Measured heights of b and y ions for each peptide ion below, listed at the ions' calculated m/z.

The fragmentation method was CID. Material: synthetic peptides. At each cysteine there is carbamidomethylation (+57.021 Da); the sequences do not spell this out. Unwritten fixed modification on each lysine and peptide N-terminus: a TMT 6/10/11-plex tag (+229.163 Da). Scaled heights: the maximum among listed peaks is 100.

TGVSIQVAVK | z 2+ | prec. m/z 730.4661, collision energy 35
331.218 (int. 20) = b1
376.276 (int. 94) = y1
387.258 (int. 2) = y5^2
388.239 (int. 36) = b2
475.344 (int. 63) = y2
487.308 (int. 65) = b3
546.381 (int. 100) = y3
574.340 (int. 60) = b4
645.450 (int. 55) = y4
687.424 (int. 47) = b5
773.508 (int. 59) = y5
815.482 (int. 88) = b6
886.592 (int. 40) = y6
914.551 (int. 71) = b7
973.624 (int. 89) = y7
985.588 (int. 71) = b8
1072.693 (int. 10) = y8
1084.656 (int. 58) = b9
1129.714 (int. 32) = y9

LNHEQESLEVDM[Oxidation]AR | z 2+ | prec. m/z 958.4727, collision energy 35
343.254 (int. 6) = b1
393.191 (int. 29) = y3
457.297 (int. 22) = b2
508.218 (int. 6) = y4
590.812 (int. 2) = b8^2
594.356 (int. 29) = b3
597.277 (int. 2) = y10^2
607.287 (int. 16) = y5
655.333 (int. 14) = b9^2
704.867 (int. 8) = b10^2
723.399 (int. 53) = b4
730.328 (int. 6) = y12^2
736.329 (int. 8) = y6
762.381 (int. 16) = b11^2
787.349 (int. 12) = y13^2
835.898 (int. 6) = b12^2
849.413 (int. 14) = y7
851.457 (int. 29) = b5
871.417 (int. 12) = b13^2
936.445 (int. 45) = y8
980.500 (int. 37) = b6
1065.488 (int. 6) = y9
1067.532 (int. 4) = b7
1180.616 (int. 14) = b8
1193.547 (int. 20) = y10
1309.659 (int. 45) = b9
1322.589 (int. 10) = y11
1408.727 (int. 20) = b10
1459.648 (int. 10) = y12
1523.754 (int. 100) = b11
1573.691 (int. 14) = y13
1670.789 (int. 2) = b12
1741.826 (int. 6) = b13

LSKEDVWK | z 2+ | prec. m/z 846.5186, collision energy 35
343.254 (int. 4) = b1
376.276 (int. 20) = y1
516.310 (int. 17) = b5^2
562.355 (int. 24) = y2
565.845 (int. 2) = b6^2
631.879 (int. 2) = y6^2
658.884 (int. 6) = b7^2
661.423 (int. 91) = y3
675.395 (int. 16) = y7^2
776.450 (int. 18) = y4
787.544 (int. 8) = b3
905.493 (int. 9) = y5
916.587 (int. 12) = b4
1031.614 (int. 100) = b5
1130.682 (int. 20) = b6
1262.751 (int. 1) = y6
1316.761 (int. 20) = b7
1349.783 (int. 14) = y7